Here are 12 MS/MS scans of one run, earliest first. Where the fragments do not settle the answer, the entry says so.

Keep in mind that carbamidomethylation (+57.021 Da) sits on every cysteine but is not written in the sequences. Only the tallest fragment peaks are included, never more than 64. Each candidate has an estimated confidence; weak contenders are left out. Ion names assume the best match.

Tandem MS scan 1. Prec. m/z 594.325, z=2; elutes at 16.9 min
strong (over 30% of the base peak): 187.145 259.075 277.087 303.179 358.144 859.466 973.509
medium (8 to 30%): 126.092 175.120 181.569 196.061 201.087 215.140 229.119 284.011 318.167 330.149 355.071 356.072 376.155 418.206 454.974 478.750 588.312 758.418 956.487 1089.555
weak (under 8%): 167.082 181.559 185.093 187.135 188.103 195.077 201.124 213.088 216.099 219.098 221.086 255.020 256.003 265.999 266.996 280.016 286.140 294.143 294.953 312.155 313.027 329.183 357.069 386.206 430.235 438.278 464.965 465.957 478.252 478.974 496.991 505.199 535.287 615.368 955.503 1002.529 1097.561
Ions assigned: nothing assigned
Call: none found

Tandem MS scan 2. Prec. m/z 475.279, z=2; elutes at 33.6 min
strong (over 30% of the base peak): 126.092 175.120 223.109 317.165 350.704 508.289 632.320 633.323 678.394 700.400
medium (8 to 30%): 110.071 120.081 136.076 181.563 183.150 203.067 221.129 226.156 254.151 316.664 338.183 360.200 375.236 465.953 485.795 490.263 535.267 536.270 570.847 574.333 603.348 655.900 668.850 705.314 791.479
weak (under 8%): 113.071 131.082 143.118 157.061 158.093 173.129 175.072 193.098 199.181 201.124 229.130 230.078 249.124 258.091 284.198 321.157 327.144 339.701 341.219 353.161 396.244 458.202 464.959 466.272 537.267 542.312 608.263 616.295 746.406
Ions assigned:
mz,ion
126.092,imm(K(ac)-NH3)
131.082,a2
136.076,imm(Y)
143.118,imm(K(ac))
158.093,y1-NH3
175.120,y1
254.151,b3-H2O
321.157,y2-NH3
338.183,y2
339.701,y5 2+
341.219,internal-IK[Acetyl]G
396.244,y6 2+
466.272,precursor-H2O 2+
508.289,y4
678.394,y5
791.479,y6
Call: GTIK[Acetyl]GIYR 85%; alternatively something unlisted 15%

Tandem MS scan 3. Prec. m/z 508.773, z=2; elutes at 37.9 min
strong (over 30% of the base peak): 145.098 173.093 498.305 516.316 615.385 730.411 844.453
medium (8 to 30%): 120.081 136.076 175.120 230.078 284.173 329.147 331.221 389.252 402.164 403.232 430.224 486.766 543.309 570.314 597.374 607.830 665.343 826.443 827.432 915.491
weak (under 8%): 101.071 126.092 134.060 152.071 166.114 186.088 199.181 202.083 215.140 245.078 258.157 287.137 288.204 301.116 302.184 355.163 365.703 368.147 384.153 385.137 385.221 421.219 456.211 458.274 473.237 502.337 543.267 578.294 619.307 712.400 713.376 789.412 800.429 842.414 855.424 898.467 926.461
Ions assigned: nothing assigned
Call: unidentified

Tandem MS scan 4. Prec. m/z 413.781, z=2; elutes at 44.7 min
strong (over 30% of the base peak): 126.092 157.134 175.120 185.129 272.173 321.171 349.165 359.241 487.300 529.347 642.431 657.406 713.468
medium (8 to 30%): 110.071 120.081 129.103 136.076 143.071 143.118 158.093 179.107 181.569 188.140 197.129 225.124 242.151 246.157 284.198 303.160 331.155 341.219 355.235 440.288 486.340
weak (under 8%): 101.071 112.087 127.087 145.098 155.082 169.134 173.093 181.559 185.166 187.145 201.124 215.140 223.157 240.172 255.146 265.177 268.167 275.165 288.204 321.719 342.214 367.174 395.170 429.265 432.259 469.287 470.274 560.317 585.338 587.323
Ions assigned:
mz,ion
112.087,imm(R-NH3)
126.092,imm(K(ac)-NH3)
143.118,imm(K(ac))
157.134,a2
158.093,y1-NH3
175.120,y1
185.129,b2
246.157,y2
265.177,y4 2+
321.719,y5 2+
342.214,y3-NH3
355.235,internal-ALK[Acetyl]
359.241,y3
529.347,y4
642.431,y5
713.468,y6
Call: IALK[Acetyl]LAR 95%

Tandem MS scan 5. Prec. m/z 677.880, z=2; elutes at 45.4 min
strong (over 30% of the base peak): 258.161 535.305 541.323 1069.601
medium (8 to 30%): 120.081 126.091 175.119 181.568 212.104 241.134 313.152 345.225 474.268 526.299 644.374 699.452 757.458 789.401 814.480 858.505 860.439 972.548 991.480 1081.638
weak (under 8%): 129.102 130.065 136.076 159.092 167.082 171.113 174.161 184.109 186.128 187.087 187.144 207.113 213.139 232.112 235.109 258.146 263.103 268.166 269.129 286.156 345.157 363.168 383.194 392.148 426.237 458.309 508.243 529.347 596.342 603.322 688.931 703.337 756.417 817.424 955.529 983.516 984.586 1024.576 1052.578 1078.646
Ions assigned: nothing assigned
Call: no confident match

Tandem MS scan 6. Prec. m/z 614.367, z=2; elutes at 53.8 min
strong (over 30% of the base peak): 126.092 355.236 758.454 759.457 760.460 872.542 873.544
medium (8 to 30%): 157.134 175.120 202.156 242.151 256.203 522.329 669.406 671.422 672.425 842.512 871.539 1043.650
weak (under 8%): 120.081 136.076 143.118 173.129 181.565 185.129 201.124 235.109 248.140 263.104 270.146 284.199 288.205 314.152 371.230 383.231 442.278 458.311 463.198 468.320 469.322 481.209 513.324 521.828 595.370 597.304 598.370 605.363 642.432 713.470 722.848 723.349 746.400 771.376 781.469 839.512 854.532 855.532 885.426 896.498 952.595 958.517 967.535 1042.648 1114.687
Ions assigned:
mz,ion
120.081,imm(F)
126.092,imm(K(ac)-NH3)
143.118,imm(K(ac))
175.120,y1
248.140,a2
442.278,y4
598.370,y6
605.363,precursor-H2O 2+
669.406,y7
839.512,y8
952.595,y9
Call: QFIK[Acetyl]AGVPIGR 70%; alternatively something unlisted 30%
Further peaks fit a co-eluting peptide: DFADSVGHIIR, charge 2, m/z 615.32; its peaks: b2 263.104, y2 288.205, y5 595.370, y7 781.469, y8 896.498, y9 967.535

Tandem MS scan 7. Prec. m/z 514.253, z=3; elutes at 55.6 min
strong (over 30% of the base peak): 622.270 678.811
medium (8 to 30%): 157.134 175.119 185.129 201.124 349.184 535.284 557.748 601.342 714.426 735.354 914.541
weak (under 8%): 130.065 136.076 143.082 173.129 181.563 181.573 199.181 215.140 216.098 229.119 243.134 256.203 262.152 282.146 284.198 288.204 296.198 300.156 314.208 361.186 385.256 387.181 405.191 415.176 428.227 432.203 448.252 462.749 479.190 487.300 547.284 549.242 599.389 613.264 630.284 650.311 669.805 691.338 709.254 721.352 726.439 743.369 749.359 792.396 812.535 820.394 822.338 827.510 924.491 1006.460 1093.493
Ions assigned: nothing assigned
Call: no reliable match

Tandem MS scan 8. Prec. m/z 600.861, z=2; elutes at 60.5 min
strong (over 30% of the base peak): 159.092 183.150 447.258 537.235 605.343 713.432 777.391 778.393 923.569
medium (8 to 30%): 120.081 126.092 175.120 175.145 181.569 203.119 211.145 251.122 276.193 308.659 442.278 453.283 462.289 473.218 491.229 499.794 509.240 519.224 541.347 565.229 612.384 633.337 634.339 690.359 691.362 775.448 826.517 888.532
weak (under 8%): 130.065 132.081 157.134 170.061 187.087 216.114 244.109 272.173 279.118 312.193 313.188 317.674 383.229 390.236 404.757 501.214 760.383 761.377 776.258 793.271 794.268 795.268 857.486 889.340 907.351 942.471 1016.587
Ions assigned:
mz,ion
120.081,imm(F)
126.092,imm(K(ac)-NH3)
157.134,a2
175.120,y1
313.188,b3
499.794,y8-H2O 2+
605.343,y5
775.448,y6
888.532,y7
1016.587,y8
Call: ALQLK[Acetyl]PSFVR 85%; alternatively something unlisted 15%

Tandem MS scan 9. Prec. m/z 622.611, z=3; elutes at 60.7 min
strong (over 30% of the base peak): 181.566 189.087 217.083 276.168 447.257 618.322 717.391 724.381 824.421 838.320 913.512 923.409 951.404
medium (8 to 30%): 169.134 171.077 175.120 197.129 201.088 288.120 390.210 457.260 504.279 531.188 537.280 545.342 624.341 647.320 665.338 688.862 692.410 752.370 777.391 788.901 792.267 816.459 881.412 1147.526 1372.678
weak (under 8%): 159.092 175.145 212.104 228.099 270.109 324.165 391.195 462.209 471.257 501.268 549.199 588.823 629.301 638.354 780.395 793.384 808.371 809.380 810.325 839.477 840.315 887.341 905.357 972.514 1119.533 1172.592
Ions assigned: nothing assigned
Call: no peptide assigned

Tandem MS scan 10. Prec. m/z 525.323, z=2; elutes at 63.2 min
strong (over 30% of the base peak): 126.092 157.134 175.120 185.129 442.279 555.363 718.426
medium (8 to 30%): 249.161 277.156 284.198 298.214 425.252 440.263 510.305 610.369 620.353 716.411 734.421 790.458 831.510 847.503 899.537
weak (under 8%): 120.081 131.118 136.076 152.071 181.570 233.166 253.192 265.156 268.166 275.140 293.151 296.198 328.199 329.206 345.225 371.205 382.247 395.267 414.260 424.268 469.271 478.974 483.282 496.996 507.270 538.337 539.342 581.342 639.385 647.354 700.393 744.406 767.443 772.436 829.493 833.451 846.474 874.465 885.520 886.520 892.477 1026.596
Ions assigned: nothing assigned
Call: no peptide assigned

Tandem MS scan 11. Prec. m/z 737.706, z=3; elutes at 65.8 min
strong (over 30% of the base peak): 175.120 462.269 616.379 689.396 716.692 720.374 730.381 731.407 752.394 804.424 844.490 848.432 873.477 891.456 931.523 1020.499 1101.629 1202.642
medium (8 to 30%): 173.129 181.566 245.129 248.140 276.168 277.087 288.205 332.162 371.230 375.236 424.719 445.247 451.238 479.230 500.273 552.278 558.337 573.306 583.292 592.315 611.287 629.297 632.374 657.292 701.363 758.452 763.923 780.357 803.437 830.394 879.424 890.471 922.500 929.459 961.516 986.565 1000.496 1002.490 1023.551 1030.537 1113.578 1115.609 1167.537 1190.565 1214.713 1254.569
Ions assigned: nothing assigned
Call: no reliable match

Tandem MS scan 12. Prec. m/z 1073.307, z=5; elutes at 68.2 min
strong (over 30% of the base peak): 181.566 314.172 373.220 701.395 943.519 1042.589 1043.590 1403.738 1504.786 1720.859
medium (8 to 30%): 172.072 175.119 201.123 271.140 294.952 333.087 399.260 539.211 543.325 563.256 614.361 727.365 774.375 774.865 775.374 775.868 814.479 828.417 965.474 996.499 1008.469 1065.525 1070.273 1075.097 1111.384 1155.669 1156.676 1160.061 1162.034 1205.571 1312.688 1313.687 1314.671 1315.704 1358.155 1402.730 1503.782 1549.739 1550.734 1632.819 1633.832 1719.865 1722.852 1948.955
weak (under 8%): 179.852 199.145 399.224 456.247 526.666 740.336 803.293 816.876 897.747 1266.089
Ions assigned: nothing assigned
Call: no peptide assigned

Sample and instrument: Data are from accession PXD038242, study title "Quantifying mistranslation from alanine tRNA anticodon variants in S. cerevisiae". In terms of species, the sample is from Saccharomyces cerevisiae. For digestion, trypsin was used. Fragmentation: HCD; instrument: Orbitrap Eclipse.